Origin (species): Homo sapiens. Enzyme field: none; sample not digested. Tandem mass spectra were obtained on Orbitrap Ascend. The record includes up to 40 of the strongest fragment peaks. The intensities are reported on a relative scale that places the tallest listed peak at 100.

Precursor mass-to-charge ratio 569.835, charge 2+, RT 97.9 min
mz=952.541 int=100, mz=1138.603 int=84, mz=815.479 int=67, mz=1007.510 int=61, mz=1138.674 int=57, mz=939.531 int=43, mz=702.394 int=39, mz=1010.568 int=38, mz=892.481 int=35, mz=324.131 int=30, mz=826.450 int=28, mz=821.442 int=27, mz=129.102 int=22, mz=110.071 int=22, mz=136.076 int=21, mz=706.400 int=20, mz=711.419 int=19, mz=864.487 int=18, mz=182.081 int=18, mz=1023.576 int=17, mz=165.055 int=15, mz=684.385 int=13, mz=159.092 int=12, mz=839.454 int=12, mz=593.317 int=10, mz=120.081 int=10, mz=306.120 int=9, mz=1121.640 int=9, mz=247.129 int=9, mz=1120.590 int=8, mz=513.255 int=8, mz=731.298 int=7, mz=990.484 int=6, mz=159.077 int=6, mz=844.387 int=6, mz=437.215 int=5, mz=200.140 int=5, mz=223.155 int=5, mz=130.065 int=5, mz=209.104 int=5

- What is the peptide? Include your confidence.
  KAIDYIRFL (99%)

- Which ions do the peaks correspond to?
  939.531 is y7; 1010.568 is y8; 826.450 is y6; 136.076 is imm. Y; 711.419 is y5; 120.081 is imm. F; 200.140 is b2
Another precursor seems to contribute: DAHIRLWDL, 2+, precursor 569.80. Ions: 247.129 is y2; 324.131 is b3; 437.215 is b4; 593.317 is b5; 702.394 is y5; 706.400 is b6; 815.479 is y6; 892.481 is b7; 952.541 is y7; 1007.510 is b8; 1023.576 is y8